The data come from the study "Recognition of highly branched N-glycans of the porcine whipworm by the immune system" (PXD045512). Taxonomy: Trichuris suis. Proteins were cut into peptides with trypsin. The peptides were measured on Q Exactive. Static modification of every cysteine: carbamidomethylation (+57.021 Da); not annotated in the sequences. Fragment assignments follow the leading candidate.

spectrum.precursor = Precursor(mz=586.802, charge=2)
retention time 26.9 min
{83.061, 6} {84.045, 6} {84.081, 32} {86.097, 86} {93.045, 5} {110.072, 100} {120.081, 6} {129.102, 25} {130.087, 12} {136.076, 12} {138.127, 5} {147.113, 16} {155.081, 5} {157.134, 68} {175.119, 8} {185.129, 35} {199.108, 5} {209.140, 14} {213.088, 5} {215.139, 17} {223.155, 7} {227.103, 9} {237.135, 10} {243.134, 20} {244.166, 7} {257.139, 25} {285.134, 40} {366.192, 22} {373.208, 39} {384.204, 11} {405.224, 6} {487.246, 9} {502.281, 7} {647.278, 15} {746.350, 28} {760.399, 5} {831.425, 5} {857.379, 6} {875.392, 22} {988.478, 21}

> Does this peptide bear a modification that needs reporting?
No, none.

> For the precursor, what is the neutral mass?
Multiplying (m/z − 1.00728) by 2 gives a neutral mass of 1171.589 Da.

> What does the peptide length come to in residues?
10 amino acid residues.

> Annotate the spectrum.
  147.113 y1 +K
  373.208 y3 +PE
  487.246 y4 +N
  647.278 y5 +C
  746.350 y6 +V
  875.392 y7 +E
  988.478 y8 +L
  185.129 b2 +AI
  129.102 y1-H2O
  130.087 y1-NH3
  857.379 y7-H2O
  157.134 a2
  199.108 int. PE-CO
  215.139 int. LE-CO
  227.103 int. PE
  243.134 int. LE
  84.045 E-H2O immonium
  84.081 K-NH3 immonium
  86.097 L/I immonium

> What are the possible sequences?
AILEVCNPEK - 0.99

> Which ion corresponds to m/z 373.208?
At m/z 373.208 the ion is y3, which denotes the last 3 residues (PEK), charge 1+.

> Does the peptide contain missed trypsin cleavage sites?
Zero missed sites.